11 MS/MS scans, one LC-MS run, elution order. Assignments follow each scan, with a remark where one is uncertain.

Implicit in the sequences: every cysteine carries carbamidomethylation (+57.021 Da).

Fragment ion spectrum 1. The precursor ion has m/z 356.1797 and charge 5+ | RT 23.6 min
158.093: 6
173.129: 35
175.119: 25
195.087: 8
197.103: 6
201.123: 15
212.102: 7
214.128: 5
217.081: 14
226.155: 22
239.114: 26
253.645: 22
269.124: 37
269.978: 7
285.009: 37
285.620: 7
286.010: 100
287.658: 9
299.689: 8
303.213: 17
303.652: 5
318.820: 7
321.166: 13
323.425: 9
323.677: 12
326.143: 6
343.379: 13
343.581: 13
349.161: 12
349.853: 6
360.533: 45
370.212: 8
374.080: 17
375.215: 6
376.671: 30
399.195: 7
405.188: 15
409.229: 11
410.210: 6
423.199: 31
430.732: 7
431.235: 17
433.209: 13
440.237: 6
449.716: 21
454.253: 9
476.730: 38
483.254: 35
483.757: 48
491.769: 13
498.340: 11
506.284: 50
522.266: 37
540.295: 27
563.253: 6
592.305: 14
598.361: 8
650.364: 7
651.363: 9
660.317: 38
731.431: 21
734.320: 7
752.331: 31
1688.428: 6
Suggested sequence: PGGGPGM[Oxidation]GAPGGHPKPPHR
Estimated confidence: secure, 98%
Runners-up: none in contention
Mods: oxidation on M7 | Explained intensity: 33%
Interpreted peaks:
506.284  y4
360.533  y10+++
269.124  b4
483.254  y9-NH3++
423.199  b6
540.295  y10++
175.119  y1
253.645  y4++
731.431  y6
405.188  b6-H2O
491.769  y9++
343.379  precursor-CH4SO^5
343.581  precursor-CH4SO^5 iso1
349.161  internal PGGH
409.229  y3
212.102  b3
158.093  y1-NH3
563.253  b14-H2O++

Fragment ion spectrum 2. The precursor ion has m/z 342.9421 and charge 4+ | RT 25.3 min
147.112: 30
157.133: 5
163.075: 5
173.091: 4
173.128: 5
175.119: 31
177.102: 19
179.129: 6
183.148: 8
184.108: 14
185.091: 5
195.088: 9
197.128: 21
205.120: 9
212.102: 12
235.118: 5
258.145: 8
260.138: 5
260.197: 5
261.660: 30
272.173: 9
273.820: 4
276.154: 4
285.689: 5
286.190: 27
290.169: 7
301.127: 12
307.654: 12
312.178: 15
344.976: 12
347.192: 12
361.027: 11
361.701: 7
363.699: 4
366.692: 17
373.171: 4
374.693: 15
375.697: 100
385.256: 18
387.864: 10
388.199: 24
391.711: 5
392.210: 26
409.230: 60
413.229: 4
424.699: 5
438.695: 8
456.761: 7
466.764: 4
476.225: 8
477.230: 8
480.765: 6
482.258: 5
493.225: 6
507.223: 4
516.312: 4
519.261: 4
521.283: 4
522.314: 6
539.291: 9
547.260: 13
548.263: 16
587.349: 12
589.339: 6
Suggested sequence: QT[Dehydrated]PTRPSPLPHR
Estimated confidence: uncertain, 45%
Runners-up: QTPT[Dehydrated]RPSPLPHR, outside chance, 25%; QTPTRPS[Dehydrated]PLPHR, outside chance, 15%; another sequence or form, outside chance, 15%
Positional isomers that this scan does not fully resolve.
Interpreted peaks for the leading candidate:
375.697  b7++
409.230  y3
175.119  y1
261.660  y4++
366.692  b7-H2O++
312.178  y2
184.108  a2
212.102  b2
539.291  internal PTRPS
205.120  y3++
290.169  y10++++
480.765  b9++
522.314  y4
235.118  internal PH
185.091  internal PS

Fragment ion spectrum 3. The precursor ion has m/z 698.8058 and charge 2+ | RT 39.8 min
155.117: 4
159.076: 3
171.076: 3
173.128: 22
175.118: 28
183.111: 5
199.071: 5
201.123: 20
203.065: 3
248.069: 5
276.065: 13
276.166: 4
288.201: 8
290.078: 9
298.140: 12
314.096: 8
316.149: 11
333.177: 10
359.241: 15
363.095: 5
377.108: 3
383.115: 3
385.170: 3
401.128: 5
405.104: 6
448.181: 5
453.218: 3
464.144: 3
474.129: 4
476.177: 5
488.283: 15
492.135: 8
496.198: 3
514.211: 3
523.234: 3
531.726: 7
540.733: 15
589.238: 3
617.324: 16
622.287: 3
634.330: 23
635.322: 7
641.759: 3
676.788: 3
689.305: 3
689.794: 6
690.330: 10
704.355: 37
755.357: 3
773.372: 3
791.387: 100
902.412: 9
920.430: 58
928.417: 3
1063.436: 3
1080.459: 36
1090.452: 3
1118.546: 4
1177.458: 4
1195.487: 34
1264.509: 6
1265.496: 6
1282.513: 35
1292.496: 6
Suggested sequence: LSDCESSEEAIR with an M+1 precursor
Estimated confidence: secure, 99%
Runners-up: none in contention
Mods: only the fixed ones | Explained intensity: 80%
Interpreted peaks:
791.387  y7
920.430  y8
704.355  y6
1080.459  y9
1282.513  y11
1195.487  y10
175.118  y1
173.128  a2
201.123  b2
617.324  y5
488.283  y4
540.733  y9++
359.241  y3
276.065  internal DC
298.140  b3-H2O
316.149  b3
902.412  y8-H2O
290.078  internal CE
492.135  internal SDCE
288.201  y2
531.726  y9-H2O++
405.104  internal DCE
689.794  precursor-NH3++
1264.509  y11-H2O
1265.496  y11-NH3
363.095  internal SDC
248.069  internal DC-CO
183.111  b2-H2O
476.177  b4
464.144  internal CESS
773.372  y7-H2O
1063.436  y9-NH3
203.065  internal SD
641.759  y11++
589.238  y10-H2O++
689.305  precursor-H2O++

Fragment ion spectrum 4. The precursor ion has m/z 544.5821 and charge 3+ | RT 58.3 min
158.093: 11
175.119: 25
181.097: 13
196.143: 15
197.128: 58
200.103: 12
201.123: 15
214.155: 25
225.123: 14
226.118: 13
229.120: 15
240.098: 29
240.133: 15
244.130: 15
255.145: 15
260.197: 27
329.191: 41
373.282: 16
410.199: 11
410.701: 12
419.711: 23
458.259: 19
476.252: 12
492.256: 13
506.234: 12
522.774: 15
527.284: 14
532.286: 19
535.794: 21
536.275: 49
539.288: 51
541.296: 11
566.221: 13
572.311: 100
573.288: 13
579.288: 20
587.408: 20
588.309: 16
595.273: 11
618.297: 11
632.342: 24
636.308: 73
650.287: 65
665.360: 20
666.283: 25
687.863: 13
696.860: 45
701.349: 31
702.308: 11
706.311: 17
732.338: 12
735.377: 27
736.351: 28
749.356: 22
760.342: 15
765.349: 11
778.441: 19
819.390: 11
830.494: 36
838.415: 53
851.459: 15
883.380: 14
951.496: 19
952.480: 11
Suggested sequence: IDKTDYMEGSYGPR
Estimated confidence: favoured, 75%
Runners-up: another sequence or form, outside chance, 25%
Interpreted peaks:
636.308  y6
329.191  y3
736.351  b6
175.119  y1
579.288  y5
458.259  b4
229.120  b2
255.145  y2-NH3
201.123  a2
573.288  b5
492.256  y4
158.093  y1-NH3
618.297  y6-H2O
702.308  y12++
765.349  y7

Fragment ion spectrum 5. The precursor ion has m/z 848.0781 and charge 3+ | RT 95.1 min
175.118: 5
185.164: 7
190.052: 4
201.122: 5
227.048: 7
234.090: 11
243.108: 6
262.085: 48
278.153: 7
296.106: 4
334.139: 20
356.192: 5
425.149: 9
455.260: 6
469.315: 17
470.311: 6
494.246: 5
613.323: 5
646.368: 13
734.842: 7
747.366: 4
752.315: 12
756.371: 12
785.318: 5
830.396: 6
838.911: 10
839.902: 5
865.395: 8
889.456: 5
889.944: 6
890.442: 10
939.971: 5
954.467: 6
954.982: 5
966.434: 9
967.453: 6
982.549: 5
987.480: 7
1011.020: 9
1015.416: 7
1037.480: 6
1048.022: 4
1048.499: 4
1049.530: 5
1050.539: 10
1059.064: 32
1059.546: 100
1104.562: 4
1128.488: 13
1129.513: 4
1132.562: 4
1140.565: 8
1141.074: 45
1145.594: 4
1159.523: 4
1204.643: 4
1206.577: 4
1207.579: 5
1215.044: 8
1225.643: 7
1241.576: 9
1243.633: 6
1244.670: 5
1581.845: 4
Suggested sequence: TCYPLESRPSLSLATITDEEMK with an M+1 precursor
Estimated confidence: probable, 90%
Runners-up: none in contention
Mods: only the fixed ones | Explained intensity: 36%
Interpreted peaks:
262.085  b2
1141.074  y20++ iso1
1059.064  y19++
752.315  y6
234.090  a2
1050.539  y19-NH3++
838.911  b15++
425.149  b3
966.434  y8
1140.565  y20++
865.395  y7
278.153  y2
830.396  b15-NH3++
1037.480  y9
889.456  y16++
1132.562  b20++

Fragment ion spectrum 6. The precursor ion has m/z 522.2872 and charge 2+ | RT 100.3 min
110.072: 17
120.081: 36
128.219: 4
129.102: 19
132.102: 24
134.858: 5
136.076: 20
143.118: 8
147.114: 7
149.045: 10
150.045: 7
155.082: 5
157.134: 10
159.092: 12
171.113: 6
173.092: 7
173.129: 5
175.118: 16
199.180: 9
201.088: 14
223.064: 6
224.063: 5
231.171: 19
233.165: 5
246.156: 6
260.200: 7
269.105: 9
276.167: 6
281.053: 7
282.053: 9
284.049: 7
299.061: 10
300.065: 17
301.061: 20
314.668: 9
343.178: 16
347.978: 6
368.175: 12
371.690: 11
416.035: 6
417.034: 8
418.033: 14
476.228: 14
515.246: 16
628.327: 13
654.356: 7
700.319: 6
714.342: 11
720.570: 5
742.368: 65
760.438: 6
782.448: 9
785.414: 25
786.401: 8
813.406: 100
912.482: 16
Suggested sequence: HMVFLGGAVL
Estimated confidence: secure, 99%
Runners-up: none in contention
Mods: none | Explained intensity: 53% | Cleavage: one end was not made by the enzyme
Interpreted peaks:
813.406  b8
742.368  b7
120.081  immonium F
785.414  a8
132.102  y1
231.171  y2
110.072  immonium H
515.246  b4
343.178  b6++
912.482  b9
628.327  b5
368.175  b3
371.690  b7++
269.105  b2
314.668  b5++
143.118  internal LG-CO
171.113  internal LG

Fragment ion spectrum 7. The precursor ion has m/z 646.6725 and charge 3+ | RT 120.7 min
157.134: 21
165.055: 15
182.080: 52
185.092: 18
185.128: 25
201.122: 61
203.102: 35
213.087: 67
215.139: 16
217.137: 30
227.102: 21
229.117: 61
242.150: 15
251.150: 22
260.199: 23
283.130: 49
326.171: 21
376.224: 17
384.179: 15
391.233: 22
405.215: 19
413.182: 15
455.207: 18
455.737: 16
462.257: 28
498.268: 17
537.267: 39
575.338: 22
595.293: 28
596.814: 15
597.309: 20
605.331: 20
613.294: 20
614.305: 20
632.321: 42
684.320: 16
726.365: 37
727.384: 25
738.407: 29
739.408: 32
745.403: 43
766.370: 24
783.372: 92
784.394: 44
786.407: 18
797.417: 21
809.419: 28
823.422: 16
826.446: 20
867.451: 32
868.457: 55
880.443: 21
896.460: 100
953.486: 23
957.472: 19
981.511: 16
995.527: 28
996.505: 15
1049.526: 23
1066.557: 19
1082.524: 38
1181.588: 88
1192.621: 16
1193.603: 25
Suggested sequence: IHSFFIPDIEYLSDLK with an M+1 precursor
Estimated confidence: secure, 99%
Runners-up: none in contention
Mods: none | Explained intensity: 28%
Interpreted peaks:
1181.588  b10-H2O
868.457  y7 iso1
745.403  b6
632.321  b5
867.451  y7
739.408  y6 iso1
738.407  y6
462.257  y4
727.384  b6-H2O
260.199  y2
575.338  y5
251.150  b2
326.171  internal IPD
614.305  b5-H2O
957.472  b8
1192.621  y10
596.814  y10++

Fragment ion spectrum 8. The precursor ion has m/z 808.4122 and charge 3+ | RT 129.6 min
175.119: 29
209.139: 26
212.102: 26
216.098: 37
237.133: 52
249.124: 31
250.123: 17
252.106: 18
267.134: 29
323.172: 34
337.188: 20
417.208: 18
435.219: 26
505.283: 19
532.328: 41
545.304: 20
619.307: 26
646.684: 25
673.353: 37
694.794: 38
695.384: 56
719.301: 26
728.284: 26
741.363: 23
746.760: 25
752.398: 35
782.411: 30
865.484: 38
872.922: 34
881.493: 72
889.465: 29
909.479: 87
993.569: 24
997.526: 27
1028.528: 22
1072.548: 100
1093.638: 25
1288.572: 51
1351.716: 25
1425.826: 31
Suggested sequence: HVPVVYVDYPGPASLTQIYGTF
Estimated confidence: probable, 90%
Runners-up: none in contention
Mods: none | Explained intensity: 40% | Cleavage: one end was not made by the enzyme
Interpreted peaks:
1072.548  b9
909.479  b8
695.384  b6
237.133  b2
532.328  b5
673.353  internal PVVYVD
323.172  internal PGPA
249.124  y2-H2O
267.134  y2
209.139  a2
1351.716  y13
741.363  b14++

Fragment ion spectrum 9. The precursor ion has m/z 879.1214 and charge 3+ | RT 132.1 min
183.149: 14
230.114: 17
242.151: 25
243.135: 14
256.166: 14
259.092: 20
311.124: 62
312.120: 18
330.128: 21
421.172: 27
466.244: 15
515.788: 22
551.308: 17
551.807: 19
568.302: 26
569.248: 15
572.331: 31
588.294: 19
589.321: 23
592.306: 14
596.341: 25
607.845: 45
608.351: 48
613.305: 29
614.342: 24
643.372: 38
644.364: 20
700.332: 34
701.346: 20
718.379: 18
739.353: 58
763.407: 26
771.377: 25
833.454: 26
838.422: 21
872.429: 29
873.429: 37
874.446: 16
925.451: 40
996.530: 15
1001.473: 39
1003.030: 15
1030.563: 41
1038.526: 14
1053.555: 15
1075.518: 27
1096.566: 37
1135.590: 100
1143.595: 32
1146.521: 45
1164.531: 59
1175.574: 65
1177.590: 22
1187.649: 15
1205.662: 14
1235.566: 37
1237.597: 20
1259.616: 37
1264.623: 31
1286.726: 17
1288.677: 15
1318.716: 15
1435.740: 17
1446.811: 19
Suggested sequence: AIELQHAPGLIAALAYETASFYQR with an M+2 precursor
Estimated confidence: probable, 90%
Runners-up: none in contention
Mods: none | Explained intensity: 36%
Interpreted peaks:
1164.531  y9
608.351  b12++ iso1
607.845  b12++
1146.521  y9-H2O
1030.563  b10
1001.473  y8
643.372  b13++
873.429  y7 iso1
1235.566  y10
700.332  y5
572.331  b11++
872.429  y7
613.305  y4
763.407  b7
771.377  y6
515.788  b10++
701.346  y12-H2O++
466.244  y3
256.166  internal IAA

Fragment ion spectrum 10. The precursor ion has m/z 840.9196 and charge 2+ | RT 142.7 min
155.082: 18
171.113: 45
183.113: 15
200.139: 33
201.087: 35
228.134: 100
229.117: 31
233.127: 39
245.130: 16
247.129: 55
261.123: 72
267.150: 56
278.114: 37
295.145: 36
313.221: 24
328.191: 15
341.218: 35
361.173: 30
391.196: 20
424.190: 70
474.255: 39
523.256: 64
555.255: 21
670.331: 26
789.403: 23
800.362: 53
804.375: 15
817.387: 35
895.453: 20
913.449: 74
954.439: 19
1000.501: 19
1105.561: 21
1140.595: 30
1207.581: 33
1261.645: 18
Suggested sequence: FFPYYVYNIIGGLD
Estimated confidence: probable, 90%
Runners-up: none in contention
Mods: none | Explained intensity: 47% | Cleavage: one end was not made by the enzyme
Interpreted peaks:
228.134  internal IGG
523.256  internal PYYV
267.150  a2
247.129  y2
800.362  internal PYYVYN
474.255  y5
295.145  b2
341.218  internal NII
817.387  b6
1207.581  b9
229.117  y2-H2O
361.173  y4
555.255  b4
391.196  internal YNI

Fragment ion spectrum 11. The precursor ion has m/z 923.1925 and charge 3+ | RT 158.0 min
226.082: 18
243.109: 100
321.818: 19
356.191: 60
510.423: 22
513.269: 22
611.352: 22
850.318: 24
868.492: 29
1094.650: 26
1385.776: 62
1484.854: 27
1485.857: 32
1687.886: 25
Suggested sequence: NQILSVLAGLAAMVGYALLSGIVSIHR with an M+1 precursor
Estimated confidence: probable, 90%
Runners-up: none in contention
Mods: none | Explained intensity: 77%
Interpreted peaks:
243.109  b2
1385.776  y13
356.191  b3
1485.857  y14 iso1
868.492  y8
1484.854  y14
1094.650  y10
611.352  y5
226.082  b2-NH3

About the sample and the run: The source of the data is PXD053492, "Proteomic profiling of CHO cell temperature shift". The sample originates from Cricetulus griseus. The study asks how lowering culture temperature changes the proteome of a monoclonal antibody-producing CHO-K1 cell line. Shake-flask cultures were grown at 37 °C, and after 48 h some flasks were shifted to 31 °C while the others stayed at 37 °C. Cells were sampled for label-free LC-MS/MS proteomics. Cells were lysed in RIPA buffer with sonication, then digested with trypsin by semi-automated SP3. Peptides were separated by nano C18 reversed-phase LC with a 150 min gradient and analysed by Orbitrap DDA (top 20 HCD) in positive mode. Recorded for this sample: strain: CHO-K1 (monoclonal antibody producing); material: cells; medium: SFM-II; treatment: 37 °C (no shift). enzyme=trypsin. Fragmentation by HCD; spectra measured on Orbitrap Eclipse.